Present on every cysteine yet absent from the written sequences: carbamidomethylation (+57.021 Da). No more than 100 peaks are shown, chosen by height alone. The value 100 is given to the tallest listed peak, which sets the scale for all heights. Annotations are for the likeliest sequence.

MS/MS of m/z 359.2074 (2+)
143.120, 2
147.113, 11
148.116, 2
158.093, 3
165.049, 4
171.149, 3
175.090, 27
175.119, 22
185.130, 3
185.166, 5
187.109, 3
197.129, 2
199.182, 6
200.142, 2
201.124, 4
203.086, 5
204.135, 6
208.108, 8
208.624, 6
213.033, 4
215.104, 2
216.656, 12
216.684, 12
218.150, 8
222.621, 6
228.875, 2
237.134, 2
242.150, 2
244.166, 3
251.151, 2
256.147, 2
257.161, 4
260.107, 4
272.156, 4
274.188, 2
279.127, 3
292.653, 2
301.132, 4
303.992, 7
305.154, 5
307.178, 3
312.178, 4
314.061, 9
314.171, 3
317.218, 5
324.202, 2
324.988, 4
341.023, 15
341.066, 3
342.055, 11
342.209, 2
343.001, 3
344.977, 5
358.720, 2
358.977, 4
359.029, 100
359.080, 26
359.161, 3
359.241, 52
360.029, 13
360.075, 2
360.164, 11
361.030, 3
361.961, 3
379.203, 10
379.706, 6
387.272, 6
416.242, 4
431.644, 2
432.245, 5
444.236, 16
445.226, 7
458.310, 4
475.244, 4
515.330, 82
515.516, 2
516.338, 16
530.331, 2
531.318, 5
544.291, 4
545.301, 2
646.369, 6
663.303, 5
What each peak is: y1 +R = 175.119, y2 +V = 274.188, y3 +I = 387.272, y4 +A = 458.310, y5 +G = 515.330, y6 +M = 646.369, b2 +AM = 203.086, b3 +G = 260.107, y1-NH3 = 158.093, y2-NH3 = 257.161, a2 = 175.090, AI internal = 185.130, GAI internal = 242.150, y5 13C = 516.338
Peptide call: AMGAIVR (confident)
Modifications: none | Elemental formula: C30H56N10O8S | Share of listed intensity explained: 27% | Bond coverage: 6 of 6 | From protein: NAD(P) transhydrogenase, mitochondrial isoform X1 (nnt, A0AC58I8H8) | Organism: Danio rerio

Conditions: The sample is from Danio rerio. Sample conditions: material: photoreceptor outer segments (retina); genotype: bbs1 knockout; time: adult, 5 months; extract: sucrose gradient enriched outer segments. Digested with trypsin. The instrument in this experiment was Q Exactive HF; ions were fragmented by HCD.